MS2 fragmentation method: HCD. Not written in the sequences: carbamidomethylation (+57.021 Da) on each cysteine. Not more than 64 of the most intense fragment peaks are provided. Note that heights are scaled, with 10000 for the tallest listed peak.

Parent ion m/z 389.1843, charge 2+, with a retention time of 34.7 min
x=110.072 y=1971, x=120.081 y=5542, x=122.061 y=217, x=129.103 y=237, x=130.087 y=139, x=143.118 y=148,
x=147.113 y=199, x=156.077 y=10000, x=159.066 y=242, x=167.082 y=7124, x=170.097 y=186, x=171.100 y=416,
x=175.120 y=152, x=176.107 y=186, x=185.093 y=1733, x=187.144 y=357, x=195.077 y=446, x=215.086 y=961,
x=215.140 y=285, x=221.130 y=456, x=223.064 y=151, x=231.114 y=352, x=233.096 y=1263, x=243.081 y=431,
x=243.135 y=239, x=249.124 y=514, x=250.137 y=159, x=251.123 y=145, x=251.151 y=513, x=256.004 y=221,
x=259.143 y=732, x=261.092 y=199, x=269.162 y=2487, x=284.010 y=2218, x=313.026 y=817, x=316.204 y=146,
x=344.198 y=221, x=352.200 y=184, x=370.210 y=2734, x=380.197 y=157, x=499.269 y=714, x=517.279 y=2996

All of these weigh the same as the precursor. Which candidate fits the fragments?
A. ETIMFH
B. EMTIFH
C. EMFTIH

Answer: C
Matched b and y ions per candidate: 1 for A, 4 for B and 6 for C.

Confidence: 90%
Assignments: 156.077 y_1 | 120.081 immonium F | 517.279 y_4 | 370.210 y_3 | 269.162 y_2 | 110.072 immonium H | 233.096 a_2 | 259.143 y_4^2+ | 499.269 y_4-18 | 249.124 FT internal | 251.151 y_2-18 | 221.130 FT-28 internal | 243.081 b_2-18 | 187.144 TI-28 internal | 231.114 FT-18 internal | 215.140 TI internal | 261.092 b_2 | 352.200 y_3-18 | 250.137 y_4-18^2+